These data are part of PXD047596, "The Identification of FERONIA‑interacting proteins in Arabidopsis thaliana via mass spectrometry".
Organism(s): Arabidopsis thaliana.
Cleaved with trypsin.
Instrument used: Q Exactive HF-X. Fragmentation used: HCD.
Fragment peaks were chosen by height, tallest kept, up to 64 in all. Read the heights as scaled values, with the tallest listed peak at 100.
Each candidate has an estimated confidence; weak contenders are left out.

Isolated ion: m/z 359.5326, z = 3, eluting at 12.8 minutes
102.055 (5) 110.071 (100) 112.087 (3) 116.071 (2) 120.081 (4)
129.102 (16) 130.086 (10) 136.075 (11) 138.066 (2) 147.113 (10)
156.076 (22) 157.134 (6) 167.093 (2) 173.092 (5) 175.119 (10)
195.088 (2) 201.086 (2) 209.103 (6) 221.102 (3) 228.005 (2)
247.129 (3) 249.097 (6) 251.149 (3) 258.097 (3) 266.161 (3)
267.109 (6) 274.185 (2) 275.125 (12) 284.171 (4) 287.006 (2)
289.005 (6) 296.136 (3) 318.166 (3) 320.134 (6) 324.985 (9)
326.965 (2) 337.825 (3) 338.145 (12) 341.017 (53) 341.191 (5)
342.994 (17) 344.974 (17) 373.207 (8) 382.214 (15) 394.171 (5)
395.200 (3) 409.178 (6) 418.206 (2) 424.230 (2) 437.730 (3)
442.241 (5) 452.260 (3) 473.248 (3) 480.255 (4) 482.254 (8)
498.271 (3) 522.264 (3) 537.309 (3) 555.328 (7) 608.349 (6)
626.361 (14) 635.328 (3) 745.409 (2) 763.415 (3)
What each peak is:
147.113: y1 +K
284.171: y2 +H
341.191: y3 +G
442.241: y4 +T
555.328: y5 +L
626.361: y6 +A
763.415: y7 +H
382.214: y7^2
482.254: y9^2 +AE
522.264: b5
129.102: y1-H2O
130.086: y1-NH3
266.161: y2-H2O
424.230: y4-H2O
537.309: y5-H2O
608.349: y6-H2O
745.409: y7-H2O
373.207: y7-H2O^2
437.730: y8-H2O^2
473.248: y9-H2O^2
157.134: a2
167.093: int. GH-CO
173.092: int. AE-CO
195.088: int. GH
201.086: int. AE
209.103: int. HA
249.097: int. EH-H2O
267.109: int. EH
296.136: int. TGH
320.134: int. AEH-H2O
338.145: int. AEH
102.055: Imm-E
110.071: Imm-H
Proposed peptide: IAEHALTGHK (very strong, 99%)
PTMs: none; Monoisotopic mass: 1075.5774 Da; Explained intensity: 57%; Backbone bonds with an ion: 8 of 9; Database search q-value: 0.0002; Residues the ladder does not order: A2-E3